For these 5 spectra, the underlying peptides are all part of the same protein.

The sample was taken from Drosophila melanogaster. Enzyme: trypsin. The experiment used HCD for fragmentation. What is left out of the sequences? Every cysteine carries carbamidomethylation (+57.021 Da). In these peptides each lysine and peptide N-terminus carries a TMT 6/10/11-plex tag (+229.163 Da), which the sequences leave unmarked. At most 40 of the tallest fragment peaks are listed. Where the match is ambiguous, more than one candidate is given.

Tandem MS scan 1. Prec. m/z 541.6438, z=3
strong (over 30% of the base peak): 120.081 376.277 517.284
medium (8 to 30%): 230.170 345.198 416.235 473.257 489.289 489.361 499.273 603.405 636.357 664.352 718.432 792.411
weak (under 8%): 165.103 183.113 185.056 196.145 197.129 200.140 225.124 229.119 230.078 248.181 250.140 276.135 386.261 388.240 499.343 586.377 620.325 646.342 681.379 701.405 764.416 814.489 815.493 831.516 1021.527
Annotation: 376.277 -> y(1) +K, 489.361 -> y(2) +L, 603.405 -> y(3) +N, 718.432 -> y(4) +D, 831.516 -> y(5) +L, 345.198 -> b(1) +D, 416.235 -> b(2) +A, 517.284 -> b(3) +T, 664.352 -> b(4) +F, 792.411 -> b(5) +Q, 586.377 -> y(3)-NH3, 701.405 -> y(4)-NH3, 814.489 -> y(5)-NH3, 499.273 -> b(3)-H2O, 646.342 -> b(4)-H2O, 388.240 -> a(2), 489.289 -> a(3), 636.357 -> a(4), 764.416 -> a(5), 229.119 -> LD internal, 230.078 -> DN internal, 276.135 -> FQ internal, 120.081 -> imm F, 230.170 -> intact tag
Likeliest peptide: DATFQLDNLK [secure]

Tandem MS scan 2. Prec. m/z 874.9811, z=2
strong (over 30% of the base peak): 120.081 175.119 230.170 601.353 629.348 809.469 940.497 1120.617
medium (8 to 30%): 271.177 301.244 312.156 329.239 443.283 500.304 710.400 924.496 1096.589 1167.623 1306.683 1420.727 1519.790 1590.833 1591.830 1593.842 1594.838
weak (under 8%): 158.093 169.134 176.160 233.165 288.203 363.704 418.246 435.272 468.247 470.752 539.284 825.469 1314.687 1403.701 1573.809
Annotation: 175.119 -> y(1) +R, 288.203 -> y(2) +I, 435.272 -> y(3) +F, 710.400 -> y(6) +GAF, 809.469 -> y(7) +V, 924.496 -> y(8) +D, 1120.617 -> y(10) +PV, 1306.683 -> y(12) +GE, 1420.727 -> y(13) +N, 329.239 -> b(1) +V, 443.283 -> b(2) +N, 500.304 -> b(3) +G, 629.348 -> b(4) +E, 825.469 -> b(6) +PV, 940.497 -> b(7) +D, 1096.589 -> b(9) +VG, 1167.623 -> b(10) +A, 1314.687 -> b(11) +F, 158.093 -> y(1)-NH3, 271.177 -> y(2)-NH3, 418.246 -> y(3)-NH3, 1403.701 -> y(13)-NH3, 301.244 -> a(1), 601.353 -> a(4), 312.156 -> PVD internal, 468.247 -> PVDVG internal, 539.284 -> PVDVGA internal, 120.081 -> imm F, 230.170 -> intact tag
Likeliest peptide: VNGEPVDVGAFFIR [secure]

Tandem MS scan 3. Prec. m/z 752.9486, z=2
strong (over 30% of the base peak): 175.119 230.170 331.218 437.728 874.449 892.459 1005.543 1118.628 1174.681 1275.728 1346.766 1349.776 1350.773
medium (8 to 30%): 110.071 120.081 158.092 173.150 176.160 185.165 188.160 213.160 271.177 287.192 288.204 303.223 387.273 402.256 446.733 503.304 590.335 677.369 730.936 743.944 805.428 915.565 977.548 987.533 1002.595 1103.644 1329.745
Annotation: 175.119 -> y(1) +R, 288.204 -> y(2) +I, 387.273 -> y(3) +V, 915.565 -> y(8), 1002.595 -> y(9) +S, 1103.644 -> y(10) +T, 1174.681 -> y(11) +A, 331.218 -> b(1) +T, 402.256 -> b(2) +A, 503.304 -> b(3) +T, 590.335 -> b(4) +S, 677.369 -> b(5) +S, 805.428 -> b(6) +Q, 892.459 -> b(7) +S, 1005.543 -> b(8) +L, 1118.628 -> b(9) +L, 158.092 -> y(1)-NH3, 271.177 -> y(2)-NH3, 874.449 -> b(7)-H2O, 987.533 -> b(8)-H2O, 303.223 -> a(1), 977.548 -> a(8), 743.944 -> prec-H2O^2, 185.165 -> LV-CO internal, 213.160 -> LV internal, 230.170 -> intact tag
Likeliest peptide: TATSSQSLLVIR [secure]

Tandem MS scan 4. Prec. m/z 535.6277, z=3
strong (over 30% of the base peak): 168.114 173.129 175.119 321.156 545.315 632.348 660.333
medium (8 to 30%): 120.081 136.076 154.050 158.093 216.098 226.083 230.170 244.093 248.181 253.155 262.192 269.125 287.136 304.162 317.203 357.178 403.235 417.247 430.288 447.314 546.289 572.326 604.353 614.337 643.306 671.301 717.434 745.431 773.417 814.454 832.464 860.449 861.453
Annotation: 175.119 -> y(1) +R, 304.162 -> y(2) +E, 417.247 -> y(3) +L, 546.289 -> y(4) +E, 660.333 -> y(5) +N, 773.417 -> y(6) +I, 860.449 -> y(7) +S, 317.203 -> b(1) +S, 430.288 -> b(2) +L, 545.315 -> b(3) +D, 632.348 -> b(4) +S, 745.431 -> b(5) +L, 832.464 -> b(6) +S, 158.093 -> y(1)-NH3, 287.136 -> y(2)-NH3, 643.306 -> y(5)-NH3, 614.337 -> b(4)-H2O, 814.454 -> b(6)-H2O, 604.353 -> a(4), 717.434 -> a(5), 216.098 -> NE-CO internal, 226.083 -> NE-H2O internal, 244.093 -> NE internal, 357.178 -> INE internal, 230.170 -> intact tag
Likeliest peptide: SLDSLSINELER [secure]

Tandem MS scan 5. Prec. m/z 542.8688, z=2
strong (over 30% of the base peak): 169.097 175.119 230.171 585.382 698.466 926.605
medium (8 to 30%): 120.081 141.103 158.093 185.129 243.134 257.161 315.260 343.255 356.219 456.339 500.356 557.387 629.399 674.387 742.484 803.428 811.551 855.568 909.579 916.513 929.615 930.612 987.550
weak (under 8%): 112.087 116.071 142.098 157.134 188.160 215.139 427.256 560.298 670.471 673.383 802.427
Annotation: 175.119 -> y(1) +R, 500.356 -> y(4) +LLV, 629.399 -> y(5) +E, 742.484 -> y(6) +I, 343.255 -> b(1) +L, 456.339 -> b(2) +I, 585.382 -> b(3) +E, 698.466 -> b(4) +L, 811.551 -> b(5) +L, 158.093 -> y(1)-NH3, 257.161 -> y(2)-NH3, 315.260 -> a(1), 557.387 -> a(3), 670.471 -> a(4), 215.139 -> IE-CO internal, 243.134 -> IE internal, 356.219 -> IEL internal, 112.087 -> imm R-NH3, 230.171 -> intact tag
Likeliest peptide: LIELLVR [secure]

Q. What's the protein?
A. Leucine-rich PPR motif-containing protein, mitochondrial (bsf, Q9VJ86).

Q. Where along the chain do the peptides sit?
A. TATSSQSLLVIR (95-106), VNGEPVDVGAFFIR (345-358), SLDSLSINELER (651-662), DATFQLDNLK (740-749), LIELLVR (1108-1114).

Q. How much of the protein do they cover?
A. In residues: 55 of 1412, or 4%.